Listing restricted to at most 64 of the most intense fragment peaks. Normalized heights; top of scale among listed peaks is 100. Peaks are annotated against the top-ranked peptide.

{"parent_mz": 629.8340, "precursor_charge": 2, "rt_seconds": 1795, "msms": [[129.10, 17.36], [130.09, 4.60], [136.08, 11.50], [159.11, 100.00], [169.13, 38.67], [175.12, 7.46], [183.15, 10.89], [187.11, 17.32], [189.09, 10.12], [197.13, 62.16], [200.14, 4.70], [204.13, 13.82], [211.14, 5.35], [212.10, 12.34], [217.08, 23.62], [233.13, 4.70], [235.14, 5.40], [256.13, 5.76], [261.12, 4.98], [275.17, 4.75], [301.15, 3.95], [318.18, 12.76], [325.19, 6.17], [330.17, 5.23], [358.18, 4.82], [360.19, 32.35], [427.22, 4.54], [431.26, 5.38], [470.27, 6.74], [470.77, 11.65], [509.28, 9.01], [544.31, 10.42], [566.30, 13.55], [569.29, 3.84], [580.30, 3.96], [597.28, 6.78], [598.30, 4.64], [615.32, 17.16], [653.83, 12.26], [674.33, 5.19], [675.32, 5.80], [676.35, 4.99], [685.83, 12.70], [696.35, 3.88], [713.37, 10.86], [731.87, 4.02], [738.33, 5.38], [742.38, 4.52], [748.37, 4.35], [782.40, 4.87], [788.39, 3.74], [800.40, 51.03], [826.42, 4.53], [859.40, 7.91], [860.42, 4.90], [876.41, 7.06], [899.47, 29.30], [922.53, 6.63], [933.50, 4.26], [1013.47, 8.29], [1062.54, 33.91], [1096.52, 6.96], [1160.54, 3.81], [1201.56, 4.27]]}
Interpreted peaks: 129.10 y1-H2O, 130.09 y1-NH3, 136.08 immonium Y, 169.13 a2, 187.11 y2-NH3, 197.13 b2, 204.13 y2, 275.17 y3, 360.19 b3, 509.28 y5, 566.30 y6, 696.35 y7-NH3, 713.37 y7, 782.40 y8-H2O, 800.40 y8, 899.47 y9, 1062.54 y10
Potential peptides:
#1 (+26.02)-VAYVSFGPHAGK	moderate, 75%

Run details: Protease: trypsin. Acquisition details: instrument Orbitrap Fusion Lumos, fragmentation HCD.